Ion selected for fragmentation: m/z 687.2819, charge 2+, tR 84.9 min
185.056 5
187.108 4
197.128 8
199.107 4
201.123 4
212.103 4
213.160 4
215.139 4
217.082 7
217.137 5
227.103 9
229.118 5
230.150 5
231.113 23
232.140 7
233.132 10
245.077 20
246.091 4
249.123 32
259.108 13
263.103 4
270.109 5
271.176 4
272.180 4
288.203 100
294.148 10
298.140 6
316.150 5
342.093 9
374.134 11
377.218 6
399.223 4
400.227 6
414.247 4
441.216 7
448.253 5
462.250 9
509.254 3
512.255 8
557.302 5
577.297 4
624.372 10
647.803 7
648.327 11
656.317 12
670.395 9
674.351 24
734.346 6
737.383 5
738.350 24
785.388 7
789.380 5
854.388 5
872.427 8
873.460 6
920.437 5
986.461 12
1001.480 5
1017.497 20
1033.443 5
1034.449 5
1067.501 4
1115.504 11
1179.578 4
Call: EFDEDPEAFM[+15.9949]K
Posterior probability: 90%
Other candidates: none found
Formula: C60H84N12O23S; Monoisotopic mass: 1372.5493 Da; Mass error: -0.0 ppm; Bond coverage: 4 of 10; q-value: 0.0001; Observed mass: 1372.549 Da
Labelled peaks: {"294.148": "y2", "441.216": "y3", "512.255": "y4", "738.350": "y6", "230.150": "y2-CH4SO", "377.218": "y3-CH4SO", "448.253": "y4-CH4SO", "577.297": "y5-CH4SO", "674.351": "y6-CH4SO", "789.380": "y7-CH4SO", "1033.443": "y9-CH4SO", "259.108": "b2-H2O", "374.134": "b3-H2O", "249.123": "a2", "1034.449": "y9-CH4SO iso1"}

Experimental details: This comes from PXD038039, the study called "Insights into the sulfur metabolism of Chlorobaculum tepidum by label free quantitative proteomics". The sample material stems from Chlorobaculum tepidum TLS. The sample: material: whole cell lysate; time: 20 hours post incubation. enzyme=trypsin. The spectra were recorded with HCD fragmentation.